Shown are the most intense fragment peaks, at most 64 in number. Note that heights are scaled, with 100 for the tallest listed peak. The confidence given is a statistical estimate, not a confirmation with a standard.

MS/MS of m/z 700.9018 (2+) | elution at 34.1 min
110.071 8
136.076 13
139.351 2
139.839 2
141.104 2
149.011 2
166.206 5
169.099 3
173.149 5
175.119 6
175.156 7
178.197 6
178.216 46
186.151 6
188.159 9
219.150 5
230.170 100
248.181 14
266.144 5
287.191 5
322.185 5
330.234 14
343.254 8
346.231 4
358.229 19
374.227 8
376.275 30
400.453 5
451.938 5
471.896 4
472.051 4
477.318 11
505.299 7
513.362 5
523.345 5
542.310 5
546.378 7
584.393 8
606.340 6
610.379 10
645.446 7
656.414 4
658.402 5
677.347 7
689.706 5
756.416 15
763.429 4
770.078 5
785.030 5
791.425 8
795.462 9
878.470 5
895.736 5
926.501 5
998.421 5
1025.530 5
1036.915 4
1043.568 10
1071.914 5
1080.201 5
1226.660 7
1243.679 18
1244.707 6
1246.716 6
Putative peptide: [TMT6plex]-QFTGQSFK[TMT6plex]
Confidence in the match: 0.98
PTMs: a TMT 6/10/11-plex tag on the N-terminus and a TMT 6/10/11-plex tag on K8 | Chemical formula: C59[13C]8H103N13[15N]2O17 | Calculated monoisotopic mass: 1399.7865 Da | Mass error: +1.8 ppm | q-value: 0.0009 | Neutral mass: 1399.789 Da
What each peak is:
230.170 cleaved tag
330.234 a1
358.229 b1
376.275 y1
505.299 b2
523.345 y2
606.340 b3
610.379 y3
763.429 a5
791.425 b5
795.462 y5
878.470 b6
1025.530 b7
1043.568 y7

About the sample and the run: This sample is of Mus musculus origin. Sample conditions: run type: fraction series; material: soleus muscle. The protease here was trypsin. The instrument in this experiment was LTQ Orbitrap Elite; ions were fragmented by HCD.